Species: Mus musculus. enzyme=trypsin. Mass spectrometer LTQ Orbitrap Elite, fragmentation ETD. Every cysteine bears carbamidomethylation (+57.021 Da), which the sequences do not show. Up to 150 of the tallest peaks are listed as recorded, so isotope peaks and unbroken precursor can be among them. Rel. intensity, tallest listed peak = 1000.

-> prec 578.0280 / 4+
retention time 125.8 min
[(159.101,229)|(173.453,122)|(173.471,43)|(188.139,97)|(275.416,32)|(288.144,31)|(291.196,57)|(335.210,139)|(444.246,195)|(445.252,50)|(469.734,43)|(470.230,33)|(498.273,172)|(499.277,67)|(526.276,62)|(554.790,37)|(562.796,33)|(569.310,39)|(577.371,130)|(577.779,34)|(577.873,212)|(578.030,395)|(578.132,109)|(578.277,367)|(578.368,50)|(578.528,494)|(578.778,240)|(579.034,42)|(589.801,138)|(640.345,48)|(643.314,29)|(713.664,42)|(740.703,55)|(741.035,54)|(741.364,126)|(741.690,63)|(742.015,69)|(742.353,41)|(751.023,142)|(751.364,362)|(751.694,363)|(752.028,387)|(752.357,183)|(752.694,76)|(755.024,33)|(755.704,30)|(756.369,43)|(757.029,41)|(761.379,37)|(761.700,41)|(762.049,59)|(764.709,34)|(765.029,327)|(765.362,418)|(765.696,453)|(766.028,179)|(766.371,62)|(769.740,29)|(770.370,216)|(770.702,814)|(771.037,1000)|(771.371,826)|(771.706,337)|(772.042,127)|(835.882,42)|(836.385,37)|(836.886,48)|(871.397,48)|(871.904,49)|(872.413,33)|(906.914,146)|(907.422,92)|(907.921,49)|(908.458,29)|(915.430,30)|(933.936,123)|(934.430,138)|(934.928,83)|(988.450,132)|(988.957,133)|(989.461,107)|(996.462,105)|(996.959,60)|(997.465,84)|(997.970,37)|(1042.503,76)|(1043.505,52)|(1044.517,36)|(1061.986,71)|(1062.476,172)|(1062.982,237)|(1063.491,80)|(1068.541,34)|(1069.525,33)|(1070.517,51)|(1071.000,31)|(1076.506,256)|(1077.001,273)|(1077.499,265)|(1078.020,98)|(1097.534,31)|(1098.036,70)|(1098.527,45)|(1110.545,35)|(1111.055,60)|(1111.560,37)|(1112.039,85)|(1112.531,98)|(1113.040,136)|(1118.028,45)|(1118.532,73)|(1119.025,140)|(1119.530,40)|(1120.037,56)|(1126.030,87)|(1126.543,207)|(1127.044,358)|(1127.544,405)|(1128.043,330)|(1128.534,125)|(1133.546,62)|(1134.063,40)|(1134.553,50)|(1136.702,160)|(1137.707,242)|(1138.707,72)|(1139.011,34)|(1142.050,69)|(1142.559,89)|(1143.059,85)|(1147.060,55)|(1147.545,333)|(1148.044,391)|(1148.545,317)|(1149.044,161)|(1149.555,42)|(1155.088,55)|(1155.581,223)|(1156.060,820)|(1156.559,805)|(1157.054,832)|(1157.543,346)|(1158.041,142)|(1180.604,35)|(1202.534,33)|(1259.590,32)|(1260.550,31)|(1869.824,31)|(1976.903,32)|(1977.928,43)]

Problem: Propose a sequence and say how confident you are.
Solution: AVFYAAEICCGLEDLHRER
How sure: almost certain, 99%
Other possibilities: none in contention

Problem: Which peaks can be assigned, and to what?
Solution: 159.101 is z1; 288.144 is z2; 444.246 is z3; 469.734 is z7++; 526.276 is z8++; 554.790 is z9++; 835.882 is z13++; 871.397 is z14++; 906.914 is z15++; 988.450 is z16++; 1061.986 is z17++; 188.139 is c2; 335.210 is c3; 498.273 is c4; 569.310 is c5; 640.345 is c6; 1042.503 is c9; 1202.534 is c10; 933.936 is c16++; 1076.506 is c18++; 445.252 is z3+H; 1976.903 is z16+H; 578.030 is parent++++; 770.370 is parent+++; 499.277 is c4 M+1; 578.277 is parent++++ M+1; 578.528 is parent++++ M+2; 578.778 is parent++++ M+3; 836.385 is z13++ M+1; 836.886 is z13++ M+2; 871.904 is z14++ M+1; 872.413 is z14++ M+2; 907.422 is z15++ M+1; 907.921 is z15++ M+2; 934.430 is c16++ M+1; 934.928 is c16++ M+2; 988.957 is z16++ M+1; 989.461 is z16++ M+2; 1043.505 is c9 M+1; 1044.517 is c9 M+2; 1077.001 is c18++ M+1; 1077.499 is c18++ M+2

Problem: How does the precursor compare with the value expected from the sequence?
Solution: The theoretical value, m/z 578.0255, yields a relative error of +4.3 ppm.